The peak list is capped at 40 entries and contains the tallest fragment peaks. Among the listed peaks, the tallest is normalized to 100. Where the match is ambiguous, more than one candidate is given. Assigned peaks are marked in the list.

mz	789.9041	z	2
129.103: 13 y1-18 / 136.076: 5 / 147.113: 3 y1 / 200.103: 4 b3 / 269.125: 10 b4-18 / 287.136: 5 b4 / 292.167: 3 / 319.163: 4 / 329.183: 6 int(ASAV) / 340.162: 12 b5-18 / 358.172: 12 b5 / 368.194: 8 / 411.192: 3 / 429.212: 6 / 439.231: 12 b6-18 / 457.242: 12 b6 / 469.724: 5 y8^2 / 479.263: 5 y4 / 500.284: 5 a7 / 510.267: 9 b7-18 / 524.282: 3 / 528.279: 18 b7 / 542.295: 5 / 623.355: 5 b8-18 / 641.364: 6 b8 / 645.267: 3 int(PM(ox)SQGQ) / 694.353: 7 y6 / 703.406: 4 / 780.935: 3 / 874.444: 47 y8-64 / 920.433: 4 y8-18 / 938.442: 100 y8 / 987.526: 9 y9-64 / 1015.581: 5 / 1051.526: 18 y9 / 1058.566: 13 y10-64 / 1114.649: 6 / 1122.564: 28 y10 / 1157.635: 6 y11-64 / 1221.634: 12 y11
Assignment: GAASAVAIPM(ox)SQGQFK (99%)
Chemical formula: C68H111N19O22S
Calculated monoisotopic mass: 1577.7872 Da
Intensity explained: 88%
Bonds covered: 9 of 15
Measured neutral mass: 1577.794 Da
Stretches of unproven order: G1-A3, P9-M10, S11-Q12, G13-F15

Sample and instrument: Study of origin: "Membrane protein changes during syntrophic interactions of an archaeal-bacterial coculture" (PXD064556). The study covers Nitratidesulfovibrio vulgaris str. Hildenborough and Methanococcus maripaludis S2. The digesting enzyme was trypsin. Instrument: Orbitrap Exploris 480; fragmentation: HCD.